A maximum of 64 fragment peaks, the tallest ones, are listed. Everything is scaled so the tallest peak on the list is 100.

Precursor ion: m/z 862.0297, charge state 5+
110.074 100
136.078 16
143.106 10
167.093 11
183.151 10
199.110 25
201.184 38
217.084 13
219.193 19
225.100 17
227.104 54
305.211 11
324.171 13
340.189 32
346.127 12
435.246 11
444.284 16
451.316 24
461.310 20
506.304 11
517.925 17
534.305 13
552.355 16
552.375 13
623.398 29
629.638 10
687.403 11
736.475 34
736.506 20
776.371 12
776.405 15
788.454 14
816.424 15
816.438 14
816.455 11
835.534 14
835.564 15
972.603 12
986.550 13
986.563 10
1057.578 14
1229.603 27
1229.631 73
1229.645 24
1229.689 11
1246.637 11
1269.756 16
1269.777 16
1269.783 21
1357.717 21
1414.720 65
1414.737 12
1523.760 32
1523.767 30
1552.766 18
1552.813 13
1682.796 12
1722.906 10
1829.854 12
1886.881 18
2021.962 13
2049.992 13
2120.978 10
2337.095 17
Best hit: (+304.21)-RPEEIGAGDQGHMFGYATDETPELMPLSHVLATK(+304.21)
Confidence: 99%
Theoretical neutral mass: 4305.1660 Da | Precursor mass error: -12.5 ppm | Matched intensity: 51% | Cleavages seen: 21 of 33 | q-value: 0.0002 | Neutral mass: 4305.112 Da | Residues the ladder does not order: P2-E3, I5-G6, G8-D9, F14-G15, T18-D19, E20-M25, P26-S28
Peak identities:
110.074 100 H immonium
136.078 16 Y immonium
143.106 10 ?
167.093 11 ?
183.151 10 ?
199.110 25 ?
201.184 38 ?
217.084 13 ?
219.193 19 ?
225.100 17 ?
227.104 54 int(PE)
305.211 11 whole tag
324.171 13 ?
340.189 32 ?
346.127 12 ?
435.246 11 ?
444.284 16 ?
451.316 24 y1+
461.310 20 b1+
506.304 11 ?
517.925 17 b12+++
534.305 13 int(PLSHV)
552.355 16 ?
552.375 13 y2+
623.398 29 y3+
629.638 10 b15+++
687.403 11 b3+
736.475 34 y4+
736.506 20 ?
776.371 12 ?
776.405 15 b12++
788.454 14 a4+
816.424 15 ?
816.438 14 ?
816.455 11 b4+
835.534 14 ?
835.564 15 y5+
972.603 12 y6+
986.550 13 ?
986.563 10 b6+
1057.578 14 b7+
1229.603 27 ?
1229.631 73 ?
1229.645 24 b9+
1229.689 11 ?
1246.637 11 ?
1269.756 16 ?
1269.777 16 ?
1269.783 21 y9+
1357.717 21 b10+
1414.720 65 b11+
1414.737 12 ?
1523.760 32 ?
1523.767 30 ?
1552.766 18 ?
1552.813 13 ?
1682.796 12 b13+
1722.906 10 ?
1829.854 12 ?
1886.881 18 b15+
2021.962 13 a16+
2049.992 13 b16+
2120.978 10 b17+
2337.095 17 b19+

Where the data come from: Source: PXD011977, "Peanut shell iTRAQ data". In terms of species, the sample is from Arachis hypogaea. Conditions of this sample: run type: fraction series; material: shell; extract: high-pH reversed-phase peptide fraction; itraq channels: mixed treatment conditions. Enzymatic digestion was performed using trypsin. Data acquired on TripleTOF 5600.